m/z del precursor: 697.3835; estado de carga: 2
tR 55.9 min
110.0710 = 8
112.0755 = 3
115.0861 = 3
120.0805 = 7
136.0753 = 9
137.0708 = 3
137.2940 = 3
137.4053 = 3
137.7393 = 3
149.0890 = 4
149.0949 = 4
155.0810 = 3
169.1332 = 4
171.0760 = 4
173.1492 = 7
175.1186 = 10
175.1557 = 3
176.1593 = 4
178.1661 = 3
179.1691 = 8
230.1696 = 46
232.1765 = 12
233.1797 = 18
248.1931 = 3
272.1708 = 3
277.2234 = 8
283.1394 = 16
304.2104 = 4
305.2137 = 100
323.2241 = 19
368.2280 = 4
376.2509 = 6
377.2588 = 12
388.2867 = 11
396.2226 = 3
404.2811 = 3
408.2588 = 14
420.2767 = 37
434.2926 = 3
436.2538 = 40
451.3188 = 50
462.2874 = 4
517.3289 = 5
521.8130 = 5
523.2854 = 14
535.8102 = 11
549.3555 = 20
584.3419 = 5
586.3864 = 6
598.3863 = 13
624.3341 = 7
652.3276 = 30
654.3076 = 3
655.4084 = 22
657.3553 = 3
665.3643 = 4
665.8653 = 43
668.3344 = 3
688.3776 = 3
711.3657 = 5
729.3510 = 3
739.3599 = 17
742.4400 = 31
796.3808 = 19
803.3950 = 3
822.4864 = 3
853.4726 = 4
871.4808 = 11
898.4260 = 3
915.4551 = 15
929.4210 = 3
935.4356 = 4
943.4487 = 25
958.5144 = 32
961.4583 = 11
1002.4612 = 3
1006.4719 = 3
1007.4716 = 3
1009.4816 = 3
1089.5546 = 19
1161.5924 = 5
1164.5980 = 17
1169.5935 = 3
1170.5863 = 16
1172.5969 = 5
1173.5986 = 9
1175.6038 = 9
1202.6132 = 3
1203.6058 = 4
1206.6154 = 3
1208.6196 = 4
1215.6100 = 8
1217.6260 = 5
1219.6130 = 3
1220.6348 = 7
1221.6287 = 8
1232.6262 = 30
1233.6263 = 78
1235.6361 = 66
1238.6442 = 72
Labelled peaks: imm(F) (120.0805), tag ion (305.2137), a1 (408.2588), y1-NH3 (434.2926), b1 (436.2538), y1 (451.3188), b2 (523.2854), y2 (598.3863), a3 (624.3341), b3 (652.3276), y3 (655.4084), parent-H2O(2+) (688.3776), a4 (711.3657), b4 (739.3599), y4 (742.4400), b5 (796.3808), y5-H2O (853.4726), y5 (871.4808), a6 (915.4551), b6 (943.4487), y6 (958.5144)
Top candidate: (tmtpro)-MSESGFK(tmtpro)
Conf.: 0.99
PTMs: a TMTpro tag on the N-terminus and a TMTpro tag on K7
Chemical formula: C49[13C]14H102N10[15N]4O18S
Matched intensity: 36%
Bond coverage: 6 of 6
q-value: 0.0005
Organism: Homo sapiens
Measured neutral mass: 1392.752 Da
Residues the ladder does not order: none

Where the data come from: Sampled organism(s): Homo sapiens. Digestion protease: trypsin. Instrument used: Orbitrap Exploris 480. Fragmentation used: HCD.